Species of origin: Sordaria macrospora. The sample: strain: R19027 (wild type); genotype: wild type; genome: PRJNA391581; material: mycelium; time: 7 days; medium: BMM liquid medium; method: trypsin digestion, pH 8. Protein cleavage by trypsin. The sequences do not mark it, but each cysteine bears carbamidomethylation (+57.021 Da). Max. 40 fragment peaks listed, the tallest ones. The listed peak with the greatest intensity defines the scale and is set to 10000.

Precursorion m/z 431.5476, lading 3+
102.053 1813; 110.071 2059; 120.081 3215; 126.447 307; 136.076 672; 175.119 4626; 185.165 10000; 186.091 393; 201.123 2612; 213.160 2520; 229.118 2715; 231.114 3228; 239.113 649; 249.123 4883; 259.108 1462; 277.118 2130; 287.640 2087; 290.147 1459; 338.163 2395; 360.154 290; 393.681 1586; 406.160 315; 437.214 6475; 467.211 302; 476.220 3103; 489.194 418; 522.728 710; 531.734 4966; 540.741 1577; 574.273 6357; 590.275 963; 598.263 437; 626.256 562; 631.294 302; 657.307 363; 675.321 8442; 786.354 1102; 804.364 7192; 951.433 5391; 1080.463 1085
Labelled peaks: 175.119 is y1 +R; 290.147 is y2 +D; 437.214 is y3 +F; 574.273 is y4 +H; 287.640 is y4 2+; 675.321 is y5 +T; 338.163 is y5 2+; 804.364 is y6 +E; 951.433 is y7 +F; 476.220 is y7 2+; 540.741 is y8 2+ +E; 590.275 is y9 2+ +V; 213.160 is b2 +IV; 657.307 is y5-H2O; 786.354 is y6-H2O; 393.681 is y6-H2O 2+; 467.211 is y7-H2O 2+; 531.734 is y8-H2O 2+; 185.165 is a2; 201.123 is int(VE-CO); 229.118 is int(VE); 239.113 is int(TH); 249.123 is int(EF-CO); 259.108 is int(EF-H2O); 277.118 is int(EF); 406.160 is int(EFE); 110.071 is imm H; 120.081 is imm F
Candidate sequences: {"IVEFETHFDR": "secure"}
PTMs: none
Molecular formula: C59H85N15O18
Monoisotopic mass: 1291.6197 Da
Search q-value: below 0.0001
Protein: Oxidoreductase (SMACR_07984, A0A8S8ZMN3)
Precursor neutral mass: 1291.621 Da
Order not shown by the fragments: none